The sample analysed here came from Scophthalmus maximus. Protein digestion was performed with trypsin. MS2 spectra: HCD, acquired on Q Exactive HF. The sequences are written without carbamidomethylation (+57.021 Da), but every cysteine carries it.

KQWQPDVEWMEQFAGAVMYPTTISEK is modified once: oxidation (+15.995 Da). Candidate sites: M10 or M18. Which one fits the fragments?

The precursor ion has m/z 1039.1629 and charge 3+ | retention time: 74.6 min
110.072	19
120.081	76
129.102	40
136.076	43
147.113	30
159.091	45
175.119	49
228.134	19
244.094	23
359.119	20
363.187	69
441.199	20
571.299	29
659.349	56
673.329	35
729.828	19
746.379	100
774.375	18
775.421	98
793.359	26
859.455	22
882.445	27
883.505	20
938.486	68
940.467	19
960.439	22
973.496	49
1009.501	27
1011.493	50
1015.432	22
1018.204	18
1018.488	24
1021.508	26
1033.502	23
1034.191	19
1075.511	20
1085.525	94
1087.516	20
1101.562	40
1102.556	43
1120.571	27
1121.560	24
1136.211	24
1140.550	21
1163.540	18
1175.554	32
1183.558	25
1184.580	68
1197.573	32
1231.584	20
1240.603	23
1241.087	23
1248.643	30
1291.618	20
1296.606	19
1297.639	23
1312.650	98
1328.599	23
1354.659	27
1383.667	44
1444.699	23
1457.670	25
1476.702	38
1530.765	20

The site is M18, and the peptide is written KQWQPDVEWMEQFAGAVM[+15.9949]YPTTISEK. The ion evidence from y9 at 1085.525, y10 at 1184.580 and y12 at 1312.650 matches a modified M18 and not a modification on M10.

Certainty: probable
Interpreted peaks:
mz,ion
147.11,y1
363.19,y3
775.42,y7
938.49,y8
1085.53,y9
1184.58,y10
1312.65,y12
1383.67,y13
1530.77,y14
571.30,b4
882.45,b7
1011.49,b8
1197.57,b9
1328.60,b10
1457.67,b11
793.36,b12++
129.10,y1-H2O
1248.64,y12-CH4SO
120.08,b2-H2O++
228.13,int GAV
441.20,int PDVE
136.08,imm. Y
159.09,imm. W